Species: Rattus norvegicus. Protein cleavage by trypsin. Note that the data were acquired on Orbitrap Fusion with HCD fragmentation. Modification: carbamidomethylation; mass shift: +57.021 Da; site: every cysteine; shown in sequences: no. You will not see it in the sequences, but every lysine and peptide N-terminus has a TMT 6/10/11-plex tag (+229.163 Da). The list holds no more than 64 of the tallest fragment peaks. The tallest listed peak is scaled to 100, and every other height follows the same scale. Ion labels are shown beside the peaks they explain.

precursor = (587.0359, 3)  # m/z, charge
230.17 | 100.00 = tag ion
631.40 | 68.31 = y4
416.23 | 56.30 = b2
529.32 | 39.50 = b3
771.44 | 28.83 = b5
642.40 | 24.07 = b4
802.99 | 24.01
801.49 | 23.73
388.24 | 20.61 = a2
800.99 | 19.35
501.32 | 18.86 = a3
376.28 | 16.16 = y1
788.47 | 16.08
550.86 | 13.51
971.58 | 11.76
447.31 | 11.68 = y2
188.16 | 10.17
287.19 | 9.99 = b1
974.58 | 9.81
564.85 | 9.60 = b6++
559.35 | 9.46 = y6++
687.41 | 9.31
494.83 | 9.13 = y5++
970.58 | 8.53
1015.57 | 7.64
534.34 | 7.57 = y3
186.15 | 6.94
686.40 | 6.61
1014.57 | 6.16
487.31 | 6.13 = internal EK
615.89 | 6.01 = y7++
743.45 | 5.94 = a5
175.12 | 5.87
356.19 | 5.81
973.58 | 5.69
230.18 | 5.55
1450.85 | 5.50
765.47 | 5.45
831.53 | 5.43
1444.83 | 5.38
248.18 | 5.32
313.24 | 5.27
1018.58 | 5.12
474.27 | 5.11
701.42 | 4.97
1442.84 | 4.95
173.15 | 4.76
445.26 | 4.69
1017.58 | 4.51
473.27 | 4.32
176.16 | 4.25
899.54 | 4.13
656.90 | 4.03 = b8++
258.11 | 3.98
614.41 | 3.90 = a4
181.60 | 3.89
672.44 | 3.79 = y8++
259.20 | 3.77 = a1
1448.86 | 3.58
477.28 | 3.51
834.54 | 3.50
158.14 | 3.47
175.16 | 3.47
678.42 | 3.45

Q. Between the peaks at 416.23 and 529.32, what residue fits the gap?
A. Peak-to-peak difference 113.09; matches leucine or isoleucine (L/I), residue mass 113.08.

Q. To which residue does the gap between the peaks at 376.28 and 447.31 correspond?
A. A gap of 71.03 fits alanine (A), residue mass 71.04.

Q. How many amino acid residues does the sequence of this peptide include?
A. It has 10 residues.

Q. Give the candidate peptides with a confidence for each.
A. GEIIEKPSAK
Match confidence: 0.99
Alternatives: none

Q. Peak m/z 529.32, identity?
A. The peak at m/z 529.32 is the ion b3, which here means the first 3 residues (GEI), charge 1+.

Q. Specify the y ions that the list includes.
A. y1, y2, y3, y4, y5, y6, y7 and y8.